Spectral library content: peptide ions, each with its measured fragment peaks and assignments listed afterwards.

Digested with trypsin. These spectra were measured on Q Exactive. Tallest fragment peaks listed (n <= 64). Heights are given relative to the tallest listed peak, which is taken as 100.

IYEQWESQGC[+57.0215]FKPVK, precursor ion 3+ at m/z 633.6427
136.076  87 [imm. Y] / 147.077  5 / 147.113  18 [y1] / 159.092  30 [imm. W]
169.134  7 [int(PV-CO)] / 197.129  6 [int(PV)] / 207.113  7 / 216.101  6
218.060  5 [int(GC[+57.0215])] / 235.109  4 / 240.098  15 [int(EQ-H2O)] / 241.083  4
246.182  5 [y2] / 249.160  68 [a2] / 258.109  15 [int(EQ)] / 265.119  12 [int(YE-CO)]
270.124  7 / 276.171  11 [int(FK)] / 277.155  18 [b2] / 280.111  3 [int(C[+57.0215]F-CO)]
287.151  6 / 288.135  3 [int(WE-CO)] / 293.114  15 [int(YE)] / 298.119  8 [int(WE-H2O)]
299.104  4 / 308.108  3 [int(C[+57.0215]F)] / 316.130  10 [int(WE)] / 325.225  4 [y3-H2O]
327.131  3 / 329.093  4 / 343.235  51 [y3] / 365.129  6 [int(GC[+57.0215]F)]
384.152  3 / 403.163  3 [int(WES)] / 406.199  3 [b3] / 421.173  10 [int(YEQ)]
426.178  11 [int(EQW-H2O)] / 444.190  4 [int(EQW)] / 471.329  12 [y4] / 573.234  3 [int(EQWE)]
607.253  3 [int(YEQW)] / 618.398  10 [y5] / 689.346  6 / 708.315  5
738.855  9 [y12-NH3²⁺] / 740.446  4 / 778.428  7 [y6] / 835.450  52 [y7]
946.486  9 [y8-NH3] / 963.505  14 [y8] / 999.561  13 / 1033.512  4 [y9-NH3]
1050.542  100 [y9] / 1112.653  9 / 1133.482  3 / 1161.576  16 [y10-H2O]
1179.586  49 [y10] / 1181.583  5 / 1236.618  4 / 1348.640  5 [y11-NH3]
1365.667  40 [y11] / 1367.657  8 / 1475.699  16 [y12-H2O] / 1587.728  4
Estimated confidence: 0.99

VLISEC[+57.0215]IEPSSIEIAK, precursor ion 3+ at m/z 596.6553
102.054  55 [imm. E] / 110.072  12 / 111.977  5 / 116.017  12
120.081  26 / 129.103  25 [y1-H2O] / 130.086  13 [y1-NH3] / 133.043  37 [imm. C(cam)]
136.076  15 / 147.113  20 [y1] / 155.118  10 / 157.097  7
159.092  16 / 159.113  15 / 173.128  13 / 183.113  8
185.092  9 / 185.165  55 [a2] / 199.072  5 / 199.181  8
200.140  28 [y2-H2O] / 201.124  17 [y2-NH3] / 209.092  6 / 213.160  56 [b2]
217.082  9 / 218.150  16 [y2] / 228.135  5 / 243.134  13
246.127  16 / 254.113  16 [int(PSS-H2O)] / 272.125  11 [int(PSS)] / 274.121  9
286.104  14 / 290.081  9 / 312.156  14 [int(ISE-H2O)] / 326.243  11 [b3]
330.167  13 [int(ISE)] / 331.235  11 [y3] / 357.214  9 / 365.145  5
367.198  8 / 373.191  7 / 377.114  27 [int(SEC[+57.0215])] / 385.210  7 [int(PSSI)]
395.266  5 [b4-H2O] / 399.187  12 / 403.163  7 [int(EC[+57.0215]I)] / 417.201  7 [int(SSIE)]
460.277  15 [y4] / 486.259  8 / 490.197  11 [int(ISEC[+57.0215])] / 496.243  12
514.253  41 [int(PSSIE)] / 573.362  5 [y5] / 589.265  6 / 627.334  12 [int(PSSIEI)]
660.391  15 [y6] / 702.345  6 [b6] / 747.428  28 [y7] / 749.454  6
844.480  100 [y8] / 947.539  6 / 955.508  6 [y9-H2O] / 973.524  5 [y9]
Estimated confidence: 0.99

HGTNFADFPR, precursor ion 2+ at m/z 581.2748
101.071  3 / 102.055  1 / 110.071  100 [imm. H] / 115.086  2
116.070  1 / 119.049  1 / 120.081  7 [imm. F] / 122.071  3
129.102  10 / 130.086  5 / 136.075  19 / 140.081  1
141.065  1 [int(GT-H2O)] / 147.112  5 / 150.066  2 / 156.076  1
159.075  2 [int(GT)] / 167.093  7 [a2] / 173.128  2 / 175.086  5
175.118  13 [y1] / 178.060  2 / 183.113  2 / 187.144  4
192.101  5 / 195.087  31 [b2] / 201.123  3 / 215.138  5
216.096  1 [int(TN)] / 223.108  2 / 225.097  2 / 229.118  2
234.099  1 / 234.122  2 / 237.122  2 / 255.109  1 [int(GTN-H2O)]
255.144  11 [y2-NH3] / 258.146  1 / 265.119  1 / 272.170  4 [y2]
273.116  2 [int(GTN)] / 296.134  2 [b3] / 304.159  2 / 398.212  3
402.213  2 [y3-NH3] / 419.238  29 [y3] / 442.490  3 / 503.206  2
519.276  3 / 534.268  2 [y4] / 535.261  1 / 605.306  1 [y5]
626.303  2 / 709.341  1 / 752.368  2 [y6] / 866.409  4 [y7]
916.413  1 / 920.453  2 / 950.431  2 [y8-NH3] / 967.457  5 [y8]
988.459  2 / 1007.470  2 / 1024.480  30 [y9] / 1046.538  3
Estimated confidence: 0.99

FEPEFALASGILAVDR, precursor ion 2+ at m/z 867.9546
102.055  8 [imm. E] / 115.087  4 / 120.081  36 [imm. F] / 133.060  17
136.076  7 / 142.474  4 / 175.118  36 [y1] / 185.128  6 [int(AL)]
187.071  6 / 199.107  32 [int(EP-CO)] / 201.123  5 / 227.102  66 [int(EP)]
249.122  24 [a2] / 277.118  11 [b2] / 290.146  5 [y2] / 374.123  7
374.171  35 [b3] / 379.109  6 / 445.208  12 [int(PEFA)] / 457.279  6
478.177  17 / 573.333  10 [y5] / 743.435  12 [y7] / 830.467  30 [y8]
901.506  100 [y9] / 951.053  10 / 1014.587  60 [y10] / 1085.623  34 [y11]
1232.686  33 [y12] / 1304.770  10
Estimated confidence: 0.99